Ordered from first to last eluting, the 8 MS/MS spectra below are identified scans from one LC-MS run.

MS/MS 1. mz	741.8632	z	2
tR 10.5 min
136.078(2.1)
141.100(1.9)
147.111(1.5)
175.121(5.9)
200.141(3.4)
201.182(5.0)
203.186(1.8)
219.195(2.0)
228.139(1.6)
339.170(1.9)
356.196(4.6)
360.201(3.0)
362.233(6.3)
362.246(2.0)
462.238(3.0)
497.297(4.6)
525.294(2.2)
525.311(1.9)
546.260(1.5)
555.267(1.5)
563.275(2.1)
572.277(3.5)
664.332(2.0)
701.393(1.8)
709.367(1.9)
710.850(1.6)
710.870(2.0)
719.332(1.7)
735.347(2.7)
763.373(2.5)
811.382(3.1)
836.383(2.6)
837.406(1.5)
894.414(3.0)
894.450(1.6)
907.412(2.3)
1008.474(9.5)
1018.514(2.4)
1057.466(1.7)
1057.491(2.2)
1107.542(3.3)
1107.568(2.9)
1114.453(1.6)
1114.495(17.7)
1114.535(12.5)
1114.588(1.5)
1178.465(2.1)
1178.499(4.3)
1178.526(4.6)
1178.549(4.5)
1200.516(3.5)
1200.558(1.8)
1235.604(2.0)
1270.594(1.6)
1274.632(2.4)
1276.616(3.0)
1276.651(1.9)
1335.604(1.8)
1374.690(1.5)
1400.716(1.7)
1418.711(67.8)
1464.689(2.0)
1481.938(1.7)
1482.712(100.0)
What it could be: {"(itraq8)-GYM(ox)FTTSAER": "90%"}
PTMs: an iTRAQ 8-plex tag on the N-terminus and oxidation on M3
Formula: C57[13C]7H99N16[15N]O21S
Error: -0.6 ppm
Matched intensity: 38%
Cleavages seen: 7 of 9
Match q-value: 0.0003
What each peak is:
136.078(2.1) (imm(Y))
141.100(1.9) (none)
147.111(1.5) (none)
175.121(5.9) (y1)
200.141(3.4) (none)
201.182(5.0) (none)
203.186(1.8) (none)
219.195(2.0) (none)
228.139(1.6) (none)
339.170(1.9) (none)
356.196(4.6) (none)
360.201(3.0) (none)
362.233(6.3) (b1)
362.246(2.0) (none)
462.238(3.0) (y4)
497.297(4.6) (a2)
525.294(2.2) (b2)
525.311(1.9) (none)
546.260(1.5) (y5-NH3)
555.267(1.5) (none)
563.275(2.1) (y5)
572.277(3.5) (none)
664.332(2.0) (y6)
701.393(1.8) (none)
709.367(1.9) (none)
710.850(1.6) (none)
710.870(2.0) (none)
719.332(1.7) (none)
735.347(2.7) (none)
763.373(2.5) (none)
811.382(3.1) (y7)
836.383(2.6) (none)
837.406(1.5) (none)
894.414(3.0) (none)
894.450(1.6) (none)
907.412(2.3) (none)
1008.474(9.5) (none)
1018.514(2.4) (none)
1057.466(1.7) (none)
1057.491(2.2) (y9-CH4SO)
1107.542(3.3) (none)
1107.568(2.9) (none)
1114.453(1.6) (none)
1114.495(17.7) (none)
1114.535(12.5) (none)
1114.588(1.5) (none)
1178.465(2.1) (none)
1178.499(4.3) (none)
1178.526(4.6) (none)
1178.549(4.5) (none)
1200.516(3.5) (none)
1200.558(1.8) (none)
1235.604(2.0) (none)
1270.594(1.6) (none)
1274.632(2.4) (none)
1276.616(3.0) (none)
1276.651(1.9) (none)
1335.604(1.8) (none)
1374.690(1.5) (none)
1400.716(1.7) (none)
1418.711(67.8) (none)
1464.689(2.0) (none)
1481.938(1.7) (none)
1482.712(100.0) (precursor)

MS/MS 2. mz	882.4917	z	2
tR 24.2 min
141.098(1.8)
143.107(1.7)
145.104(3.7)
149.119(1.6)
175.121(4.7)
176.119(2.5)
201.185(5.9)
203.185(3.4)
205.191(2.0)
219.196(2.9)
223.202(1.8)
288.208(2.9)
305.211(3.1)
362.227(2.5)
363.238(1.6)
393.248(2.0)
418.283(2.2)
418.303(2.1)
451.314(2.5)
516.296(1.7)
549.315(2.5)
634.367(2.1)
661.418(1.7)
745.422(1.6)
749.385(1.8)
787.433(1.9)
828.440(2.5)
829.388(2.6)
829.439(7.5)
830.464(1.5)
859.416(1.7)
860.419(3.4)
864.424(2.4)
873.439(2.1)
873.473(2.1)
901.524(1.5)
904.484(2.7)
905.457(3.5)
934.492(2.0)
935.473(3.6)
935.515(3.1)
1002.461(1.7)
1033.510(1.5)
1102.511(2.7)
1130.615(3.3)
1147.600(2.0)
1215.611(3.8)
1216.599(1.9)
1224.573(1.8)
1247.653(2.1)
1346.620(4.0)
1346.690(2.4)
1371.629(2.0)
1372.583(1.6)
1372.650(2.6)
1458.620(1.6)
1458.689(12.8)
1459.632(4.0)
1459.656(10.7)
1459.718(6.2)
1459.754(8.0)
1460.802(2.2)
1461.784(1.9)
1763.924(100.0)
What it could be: {"(itraq8)-LTDDDITAVNNLR": "90%"}
PTMs: an iTRAQ 8-plex tag on the N-terminus
Formula: C67[13C]7H126N21[15N]O27
Error: +18.2 ppm
Matched intensity: 10%
Cleavages seen: 8 of 12
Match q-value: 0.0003
What each peak is:
141.098(1.8) (none)
143.107(1.7) (none)
145.104(3.7) (none)
149.119(1.6) (none)
175.121(4.7) (y1)
176.119(2.5) (none)
201.185(5.9) (none)
203.185(3.4) (none)
205.191(2.0) (none)
219.196(2.9) (none)
223.202(1.8) (none)
288.208(2.9) (y2)
305.211(3.1) (none)
362.227(2.5) (none)
363.238(1.6) (none)
393.248(2.0) (none)
418.283(2.2) (none)
418.303(2.1) (b1)
451.314(2.5) (none)
516.296(1.7) (y4)
549.315(2.5) (none)
634.367(2.1) (b3)
661.418(1.7) (none)
745.422(1.6) (none)
749.385(1.8) (b4)
787.433(1.9) (y7)
828.440(2.5) (none)
829.388(2.6) (none)
829.439(7.5) (none)
830.464(1.5) (none)
859.416(1.7) (none)
860.419(3.4) (none)
864.424(2.4) (b5)
873.439(2.1) (none)
873.473(2.1) (precursor-H2O++)
901.524(1.5) (none)
904.484(2.7) (none)
905.457(3.5) (none)
934.492(2.0) (none)
935.473(3.6) (none)
935.515(3.1) (none)
1002.461(1.7) (none)
1033.510(1.5) (none)
1102.511(2.7) (none)
1130.615(3.3) (none)
1147.600(2.0) (none)
1215.611(3.8) (none)
1216.599(1.9) (none)
1224.573(1.8) (none)
1247.653(2.1) (none)
1346.620(4.0) (none)
1346.690(2.4) (none)
1371.629(2.0) (none)
1372.583(1.6) (none)
1372.650(2.6) (none)
1458.620(1.6) (none)
1458.689(12.8) (none)
1459.632(4.0) (none)
1459.656(10.7) (none)
1459.718(6.2) (b11-NH3)
1459.754(8.0) (none)
1460.802(2.2) (none)
1461.784(1.9) (none)
1763.924(100.0) (none)

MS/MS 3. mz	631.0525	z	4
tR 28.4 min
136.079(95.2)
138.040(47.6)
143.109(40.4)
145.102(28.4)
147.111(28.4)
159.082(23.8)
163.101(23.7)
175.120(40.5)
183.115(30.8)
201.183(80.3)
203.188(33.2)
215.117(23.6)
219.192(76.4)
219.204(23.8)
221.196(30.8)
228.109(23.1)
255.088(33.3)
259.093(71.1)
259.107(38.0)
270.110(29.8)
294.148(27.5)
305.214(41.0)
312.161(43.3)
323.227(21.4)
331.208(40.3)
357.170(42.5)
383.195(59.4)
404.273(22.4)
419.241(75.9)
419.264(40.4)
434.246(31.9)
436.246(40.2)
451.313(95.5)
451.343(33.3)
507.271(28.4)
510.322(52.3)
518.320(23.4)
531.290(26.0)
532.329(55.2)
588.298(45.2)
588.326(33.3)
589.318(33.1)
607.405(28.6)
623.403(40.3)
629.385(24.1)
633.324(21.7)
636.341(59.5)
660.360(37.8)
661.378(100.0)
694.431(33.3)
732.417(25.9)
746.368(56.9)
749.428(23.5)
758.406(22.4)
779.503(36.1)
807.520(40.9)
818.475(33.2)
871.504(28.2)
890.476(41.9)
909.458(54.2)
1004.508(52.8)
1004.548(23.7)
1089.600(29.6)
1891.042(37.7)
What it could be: {"(itraq8)-NIEVEDLGTSSYYSAGAEVGR": "90%"}
PTMs: an iTRAQ 8-plex tag on the N-terminus
Formula: C101[13C]7H169N28[15N]O40
Error: -18.9 ppm
Matched intensity: 19%
Cleavages seen: 8 of 20
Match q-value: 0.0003
What each peak is:
136.079(95.2) (none)
138.040(47.6) (none)
143.109(40.4) (none)
145.102(28.4) (none)
147.111(28.4) (none)
159.082(23.8) (none)
163.101(23.7) (none)
175.120(40.5) (y1)
183.115(30.8) (none)
201.183(80.3) (none)
203.188(33.2) (none)
215.117(23.6) (y2-NH3)
219.192(76.4) (none)
219.204(23.8) (none)
221.196(30.8) (none)
228.109(23.1) (none)
255.088(33.3) (none)
259.093(71.1) (none)
259.107(38.0) (none)
270.110(29.8) (none)
294.148(27.5) (none)
305.214(41.0) (intact tag)
312.161(43.3) (none)
323.227(21.4) (none)
331.208(40.3) (y3)
357.170(42.5) (none)
383.195(59.4) (none)
404.273(22.4) (none)
419.241(75.9) (none)
419.264(40.4) (none)
434.246(31.9) (none)
436.246(40.2) (none)
451.313(95.5) (none)
451.343(33.3) (none)
507.271(28.4) (none)
510.322(52.3) (none)
518.320(23.4) (none)
531.290(26.0) (y5)
532.329(55.2) (b2)
588.298(45.2) (none)
588.326(33.3) (none)
589.318(33.1) (none)
607.405(28.6) (none)
623.403(40.3) (none)
629.385(24.1) (none)
633.324(21.7) (none)
636.341(59.5) (none)
660.360(37.8) (none)
661.378(100.0) (b3)
694.431(33.3) (none)
732.417(25.9) (none)
746.368(56.9) (y8)
749.428(23.5) (none)
758.406(22.4) (none)
779.503(36.1) (none)
807.520(40.9) (none)
818.475(33.2) (none)
871.504(28.2) (none)
890.476(41.9) (none)
909.458(54.2) (y9)
1004.508(52.8) (b6)
1004.548(23.7) (none)
1089.600(29.6) (none)
1891.042(37.7) (none)

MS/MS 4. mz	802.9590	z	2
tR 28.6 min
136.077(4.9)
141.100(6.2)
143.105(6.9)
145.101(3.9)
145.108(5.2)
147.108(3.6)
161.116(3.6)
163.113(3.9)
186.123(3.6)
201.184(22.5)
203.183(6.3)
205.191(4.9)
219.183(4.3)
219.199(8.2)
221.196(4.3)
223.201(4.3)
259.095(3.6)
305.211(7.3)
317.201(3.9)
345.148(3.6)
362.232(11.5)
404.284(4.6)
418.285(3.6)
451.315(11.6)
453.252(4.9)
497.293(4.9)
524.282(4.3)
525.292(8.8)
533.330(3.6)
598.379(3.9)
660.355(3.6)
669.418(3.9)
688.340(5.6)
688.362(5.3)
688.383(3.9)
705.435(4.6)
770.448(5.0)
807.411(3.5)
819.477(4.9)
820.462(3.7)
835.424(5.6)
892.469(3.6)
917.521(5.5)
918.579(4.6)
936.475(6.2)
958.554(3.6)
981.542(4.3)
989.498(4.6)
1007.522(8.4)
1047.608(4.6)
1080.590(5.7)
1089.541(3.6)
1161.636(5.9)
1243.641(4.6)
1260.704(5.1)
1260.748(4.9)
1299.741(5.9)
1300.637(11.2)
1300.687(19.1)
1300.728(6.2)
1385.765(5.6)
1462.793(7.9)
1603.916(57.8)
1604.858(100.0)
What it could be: {"(itraq8)-GYYFTAFK(itraq8)": "99%"}
PTMs: an iTRAQ 8-plex tag on the N-terminus and an iTRAQ 8-plex tag on K8
Formula: C65[13C]14H113N15[15N]2O18
Error: +10.9 ppm
Matched intensity: 21%
Cleavages seen: 7 of 7
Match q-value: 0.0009
Protein match: Dolichyl-diphosphooligosaccharide--protein glycosyltransferase 48 kDa subunit (Ahy_B03g068147, A0A445A8R7)
Location: 357-364
What each peak is:
136.077(4.9) (imm(Y))
141.100(6.2) (none)
143.105(6.9) (none)
145.101(3.9) (none)
145.108(5.2) (none)
147.108(3.6) (none)
161.116(3.6) (none)
163.113(3.9) (none)
186.123(3.6) (none)
201.184(22.5) (none)
203.183(6.3) (none)
205.191(4.9) (none)
219.183(4.3) (none)
219.199(8.2) (none)
221.196(4.3) (none)
223.201(4.3) (none)
259.095(3.6) (none)
305.211(7.3) (intact tag)
317.201(3.9) (none)
345.148(3.6) (none)
362.232(11.5) (b1)
404.284(4.6) (none)
418.285(3.6) (none)
451.315(11.6) (y1)
453.252(4.9) (none)
497.293(4.9) (a2)
524.282(4.3) (none)
525.292(8.8) (b2)
533.330(3.6) (none)
598.379(3.9) (y2)
660.355(3.6) (a3)
669.418(3.9) (y3)
688.340(5.6) (none)
688.362(5.3) (b3)
688.383(3.9) (none)
705.435(4.6) (none)
770.448(5.0) (none)
807.411(3.5) (none)
819.477(4.9) (none)
820.462(3.7) (none)
835.424(5.6) (b4)
892.469(3.6) (none)
917.521(5.5) (y5)
918.579(4.6) (none)
936.475(6.2) (b5)
958.554(3.6) (none)
981.542(4.3) (none)
989.498(4.6) (b6-H2O)
1007.522(8.4) (b6)
1047.608(4.6) (none)
1080.590(5.7) (y6)
1089.541(3.6) (none)
1161.636(5.9) (none)
1243.641(4.6) (y7)
1260.704(5.1) (none)
1260.748(4.9) (none)
1299.741(5.9) (none)
1300.637(11.2) (none)
1300.687(19.1) (none)
1300.728(6.2) (none)
1385.765(5.6) (none)
1462.793(7.9) (none)
1603.916(57.8) (none)
1604.858(100.0) (none)

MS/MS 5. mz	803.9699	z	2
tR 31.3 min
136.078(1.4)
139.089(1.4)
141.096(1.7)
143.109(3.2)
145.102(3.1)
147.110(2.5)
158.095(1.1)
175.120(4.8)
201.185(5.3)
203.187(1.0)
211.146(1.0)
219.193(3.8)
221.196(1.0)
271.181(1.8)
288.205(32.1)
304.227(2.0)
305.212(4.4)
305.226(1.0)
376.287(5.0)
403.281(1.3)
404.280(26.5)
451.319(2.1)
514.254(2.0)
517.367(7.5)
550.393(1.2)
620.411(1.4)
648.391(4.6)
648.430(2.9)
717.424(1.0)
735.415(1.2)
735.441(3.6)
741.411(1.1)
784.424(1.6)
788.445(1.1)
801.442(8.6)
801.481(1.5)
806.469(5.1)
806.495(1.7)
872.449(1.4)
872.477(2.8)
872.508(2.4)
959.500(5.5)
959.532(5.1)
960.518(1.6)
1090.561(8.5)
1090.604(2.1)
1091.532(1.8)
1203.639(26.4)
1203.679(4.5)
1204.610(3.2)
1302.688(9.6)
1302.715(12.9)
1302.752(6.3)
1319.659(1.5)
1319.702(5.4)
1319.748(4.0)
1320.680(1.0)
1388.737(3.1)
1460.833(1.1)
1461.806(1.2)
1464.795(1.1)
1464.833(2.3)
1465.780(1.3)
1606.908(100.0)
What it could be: {"(itraq8)-VLMSAPLSTDLR": "99%"}
PTMs: an iTRAQ 8-plex tag on the N-terminus
Formula: C63[13C]7H123N18[15N]O21S
Error: +11.5 ppm
Matched intensity: 69%
Cleavages seen: 7 of 11
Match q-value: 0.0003
Protein match: KOW domain-containing protein (Ahy_B10g100989, A0A444WY74)
Location: 28-39
What each peak is:
136.078(1.4) (none)
139.089(1.4) (none)
141.096(1.7) (none)
143.109(3.2) (none)
145.102(3.1) (none)
147.110(2.5) (none)
158.095(1.1) (y1-NH3)
175.120(4.8) (y1)
201.185(5.3) (none)
203.187(1.0) (none)
211.146(1.0) (int PL)
219.193(3.8) (none)
221.196(1.0) (none)
271.181(1.8) (y2-NH3)
288.205(32.1) (y2)
304.227(2.0) (none)
305.212(4.4) (intact tag)
305.226(1.0) (none)
376.287(5.0) (a1)
403.281(1.3) (none)
404.280(26.5) (b1)
451.319(2.1) (none)
514.254(2.0) (int PLSTD)
517.367(7.5) (b2)
550.393(1.2) (none)
620.411(1.4) (a3)
648.391(4.6) (none)
648.430(2.9) (none)
717.424(1.0) (b4-H2O)
735.415(1.2) (none)
735.441(3.6) (b4)
741.411(1.1) (none)
784.424(1.6) (y7-NH3)
788.445(1.1) (none)
801.442(8.6) (y7)
801.481(1.5) (none)
806.469(5.1) (b5)
806.495(1.7) (none)
872.449(1.4) (none)
872.477(2.8) (y8)
872.508(2.4) (none)
959.500(5.5) (y9)
959.532(5.1) (none)
960.518(1.6) (none)
1090.561(8.5) (y10)
1090.604(2.1) (none)
1091.532(1.8) (none)
1203.639(26.4) (y11)
1203.679(4.5) (none)
1204.610(3.2) (none)
1302.688(9.6) (none)
1302.715(12.9) (none)
1302.752(6.3) (none)
1319.659(1.5) (none)
1319.702(5.4) (b10)
1319.748(4.0) (none)
1320.680(1.0) (none)
1388.737(3.1) (none)
1460.833(1.1) (none)
1461.806(1.2) (none)
1464.795(1.1) (none)
1464.833(2.3) (none)
1465.780(1.3) (none)
1606.908(100.0) (precursor)

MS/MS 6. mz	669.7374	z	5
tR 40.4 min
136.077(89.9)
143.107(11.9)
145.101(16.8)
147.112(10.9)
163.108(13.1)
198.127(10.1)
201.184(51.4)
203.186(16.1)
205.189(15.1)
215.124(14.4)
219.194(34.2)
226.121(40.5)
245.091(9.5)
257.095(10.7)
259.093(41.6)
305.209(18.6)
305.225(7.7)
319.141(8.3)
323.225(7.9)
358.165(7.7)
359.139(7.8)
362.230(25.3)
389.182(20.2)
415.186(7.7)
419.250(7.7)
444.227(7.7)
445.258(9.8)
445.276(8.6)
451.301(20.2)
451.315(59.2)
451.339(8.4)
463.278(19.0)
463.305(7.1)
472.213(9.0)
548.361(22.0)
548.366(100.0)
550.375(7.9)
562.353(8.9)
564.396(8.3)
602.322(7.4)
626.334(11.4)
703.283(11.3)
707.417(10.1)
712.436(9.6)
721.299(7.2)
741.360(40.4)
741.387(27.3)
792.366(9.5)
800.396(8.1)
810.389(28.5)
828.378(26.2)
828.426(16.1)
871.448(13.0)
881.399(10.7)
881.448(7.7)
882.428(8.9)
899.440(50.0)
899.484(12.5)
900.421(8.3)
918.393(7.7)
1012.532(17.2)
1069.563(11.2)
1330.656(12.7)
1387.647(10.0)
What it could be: {"(itraq8)-GTYDSAIGNFGIPQYGGSMAGSVVYPK(itraq8)": "90%"}
PTMs: an iTRAQ 8-plex tag on the N-terminus and an iTRAQ 8-plex tag on K27
Formula: C137[13C]14H230N36[15N]2O45S
Error: -15.0 ppm
Matched intensity: 45%
Cleavages seen: 11 of 26
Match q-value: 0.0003
What each peak is:
136.077(89.9) (imm(Y))
143.107(11.9) (none)
145.101(16.8) (none)
147.112(10.9) (none)
163.108(13.1) (none)
198.127(10.1) (none)
201.184(51.4) (none)
203.186(16.1) (none)
205.189(15.1) (none)
215.124(14.4) (none)
219.194(34.2) (none)
226.121(40.5) (none)
245.091(9.5) (none)
257.095(10.7) (none)
259.093(41.6) (none)
305.209(18.6) (intact tag)
305.225(7.7) (none)
319.141(8.3) (none)
323.225(7.9) (none)
358.165(7.7) (none)
359.139(7.8) (none)
362.230(25.3) (b1)
389.182(20.2) (int PQY)
415.186(7.7) (none)
419.250(7.7) (none)
444.227(7.7) (none)
445.258(9.8) (none)
445.276(8.6) (b2-H2O)
451.301(20.2) (none)
451.315(59.2) (y1)
451.339(8.4) (none)
463.278(19.0) (b2)
463.305(7.1) (none)
472.213(9.0) (none)
548.361(22.0) (none)
548.366(100.0) (y2)
550.375(7.9) (none)
562.353(8.9) (none)
564.396(8.3) (none)
602.322(7.4) (none)
626.334(11.4) (b3)
703.283(11.3) (none)
707.417(10.1) (none)
712.436(9.6) (none)
721.299(7.2) (none)
741.360(40.4) (b4)
741.387(27.3) (none)
792.366(9.5) (none)
800.396(8.1) (none)
810.389(28.5) (b5-H2O)
828.378(26.2) (none)
828.426(16.1) (none)
871.448(13.0) (none)
881.399(10.7) (none)
881.448(7.7) (b6-H2O)
882.428(8.9) (none)
899.440(50.0) (b6)
899.484(12.5) (none)
900.421(8.3) (none)
918.393(7.7) (none)
1012.532(17.2) (b7)
1069.563(11.2) (b8)
1330.656(12.7) (b10)
1387.647(10.0) (b11)

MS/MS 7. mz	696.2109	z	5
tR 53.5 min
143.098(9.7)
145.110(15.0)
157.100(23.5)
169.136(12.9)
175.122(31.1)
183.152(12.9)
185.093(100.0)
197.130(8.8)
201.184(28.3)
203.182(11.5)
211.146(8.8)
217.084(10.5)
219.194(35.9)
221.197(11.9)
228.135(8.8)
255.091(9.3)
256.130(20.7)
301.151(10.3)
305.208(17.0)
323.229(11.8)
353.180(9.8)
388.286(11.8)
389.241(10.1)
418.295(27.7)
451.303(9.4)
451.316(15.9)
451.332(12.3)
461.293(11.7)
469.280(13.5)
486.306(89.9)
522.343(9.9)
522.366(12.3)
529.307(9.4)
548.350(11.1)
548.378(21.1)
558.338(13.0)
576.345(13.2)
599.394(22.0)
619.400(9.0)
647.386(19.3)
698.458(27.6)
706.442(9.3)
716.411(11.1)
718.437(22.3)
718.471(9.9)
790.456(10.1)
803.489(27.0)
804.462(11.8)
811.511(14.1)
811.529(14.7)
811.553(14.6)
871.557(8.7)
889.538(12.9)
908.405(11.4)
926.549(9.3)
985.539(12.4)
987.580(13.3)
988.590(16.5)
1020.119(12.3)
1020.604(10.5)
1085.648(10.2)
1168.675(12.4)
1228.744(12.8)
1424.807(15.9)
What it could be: {"(ac)-AAAPSPSSVK(itraq8)PVPLLK(itraq8)DELDIVIPTIR": "90%"}
PTMs: acetylation on the N-terminus, an iTRAQ 8-plex tag on K10 and an iTRAQ 8-plex tag on K16
Formula: C145[13C]14H270N38[15N]2O45
Error: -8.6 ppm
Matched intensity: 39%
Cleavages seen: 11 of 26
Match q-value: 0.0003
Protein match: UDP-arabinopyranose mutase (Ahy_A05g024137, A0A445D5H5)
Location: 2-28
What each peak is:
143.098(9.7) (none)
145.110(15.0) (none)
157.100(23.5) (a2)
169.136(12.9) (none)
175.122(31.1) (y1)
183.152(12.9) (none)
185.093(100.0) (b2)
197.130(8.8) (none)
201.184(28.3) (none)
203.182(11.5) (none)
211.146(8.8) (none)
217.084(10.5) (none)
219.194(35.9) (none)
221.197(11.9) (none)
228.135(8.8) (a3)
255.091(9.3) (none)
256.130(20.7) (b3)
301.151(10.3) (none)
305.208(17.0) (none)
323.229(11.8) (none)
353.180(9.8) (b4)
388.286(11.8) (none)
389.241(10.1) (none)
418.295(27.7) (none)
451.303(9.4) (none)
451.316(15.9) (none)
451.332(12.3) (none)
461.293(11.7) (none)
469.280(13.5) (y4-NH3)
486.306(89.9) (y4)
522.343(9.9) (none)
522.366(12.3) (none)
529.307(9.4) (none)
548.350(11.1) (none)
548.378(21.1) (none)
558.338(13.0) (none)
576.345(13.2) (y10-NH3++)
599.394(22.0) (y5)
619.400(9.0) (none)
647.386(19.3) (none)
698.458(27.6) (y6)
706.442(9.3) (int SSVK(itraq8))
716.411(11.1) (none)
718.437(22.3) (none)
718.471(9.9) (none)
790.456(10.1) (none)
803.489(27.0) (none)
804.462(11.8) (none)
811.511(14.1) (none)
811.529(14.7) (y7)
811.553(14.6) (none)
871.557(8.7) (int PLLK(itraq8)D)
889.538(12.9) (none)
908.405(11.4) (none)
926.549(9.3) (y8)
985.539(12.4) (none)
987.580(13.3) (none)
988.590(16.5) (none)
1020.119(12.3) (y15++)
1020.604(10.5) (none)
1085.648(10.2) (none)
1168.675(12.4) (y10)
1228.744(12.8) (none)
1424.807(15.9) (none)

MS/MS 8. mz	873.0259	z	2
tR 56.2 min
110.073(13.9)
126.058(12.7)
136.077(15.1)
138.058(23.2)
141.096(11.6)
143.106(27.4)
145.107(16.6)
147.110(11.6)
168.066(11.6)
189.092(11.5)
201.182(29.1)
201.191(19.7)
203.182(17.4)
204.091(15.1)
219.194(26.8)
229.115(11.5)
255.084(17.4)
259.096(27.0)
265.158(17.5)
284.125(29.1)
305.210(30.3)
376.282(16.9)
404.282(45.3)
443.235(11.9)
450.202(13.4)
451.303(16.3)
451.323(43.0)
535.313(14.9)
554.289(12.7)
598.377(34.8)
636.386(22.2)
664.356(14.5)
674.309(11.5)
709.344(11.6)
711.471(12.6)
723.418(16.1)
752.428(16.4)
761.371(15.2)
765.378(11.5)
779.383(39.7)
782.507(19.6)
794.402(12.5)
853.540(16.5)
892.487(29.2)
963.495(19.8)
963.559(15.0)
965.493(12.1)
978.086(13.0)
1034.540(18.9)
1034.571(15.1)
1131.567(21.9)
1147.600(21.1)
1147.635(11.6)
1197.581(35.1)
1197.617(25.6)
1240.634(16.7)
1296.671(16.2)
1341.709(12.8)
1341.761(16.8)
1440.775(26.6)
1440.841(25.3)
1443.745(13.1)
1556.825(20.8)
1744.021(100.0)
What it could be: {"(itraq8)-VMEDIAAIFK(itraq8)": "99%"}
PTMs: an iTRAQ 8-plex tag on the N-terminus and an iTRAQ 8-plex tag on K10
Formula: C66[13C]14H133N17[15N]2O21S
Error: +18.2 ppm
Matched intensity: 30%
Cleavages seen: 9 of 9
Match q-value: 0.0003
What each peak is:
110.073(13.9) (none)
126.058(12.7) (none)
136.077(15.1) (none)
138.058(23.2) (none)
141.096(11.6) (none)
143.106(27.4) (none)
145.107(16.6) (none)
147.110(11.6) (none)
168.066(11.6) (none)
189.092(11.5) (none)
201.182(29.1) (none)
201.191(19.7) (none)
203.182(17.4) (none)
204.091(15.1) (none)
219.194(26.8) (none)
229.115(11.5) (none)
255.084(17.4) (none)
259.096(27.0) (none)
265.158(17.5) (none)
284.125(29.1) (none)
305.210(30.3) (intact tag)
376.282(16.9) (a1)
404.282(45.3) (b1)
443.235(11.9) (none)
450.202(13.4) (none)
451.303(16.3) (none)
451.323(43.0) (y1)
535.313(14.9) (b2)
554.289(12.7) (none)
598.377(34.8) (y2)
636.386(22.2) (none)
664.356(14.5) (b3)
674.309(11.5) (none)
709.344(11.6) (none)
711.471(12.6) (y3)
723.418(16.1) (none)
752.428(16.4) (none)
761.371(15.2) (b4-H2O)
765.378(11.5) (none)
779.383(39.7) (b4)
782.507(19.6) (y4)
794.402(12.5) (none)
853.540(16.5) (y5)
892.487(29.2) (b5)
963.495(19.8) (b6)
963.559(15.0) (none)
965.493(12.1) (none)
978.086(13.0) (none)
1034.540(18.9) (b7)
1034.571(15.1) (none)
1131.567(21.9) (none)
1147.600(21.1) (none)
1147.635(11.6) (b8)
1197.581(35.1) (none)
1197.617(25.6) (none)
1240.634(16.7) (none)
1296.671(16.2) (none)
1341.709(12.8) (none)
1341.761(16.8) (y9)
1440.775(26.6) (none)
1440.841(25.3) (none)
1443.745(13.1) (none)
1556.825(20.8) (none)
1744.021(100.0) (none)

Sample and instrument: Sample species: Arachis hypogaea. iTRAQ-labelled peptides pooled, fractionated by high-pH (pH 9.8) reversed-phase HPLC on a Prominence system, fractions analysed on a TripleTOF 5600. Conditions of this sample: run type: fraction series; material: shell; extract: high-pH reversed-phase peptide fraction; itraq channels: mixed treatment conditions. Proteins were digested with trypsin. For these measurements the instrument was TripleTOF 5600.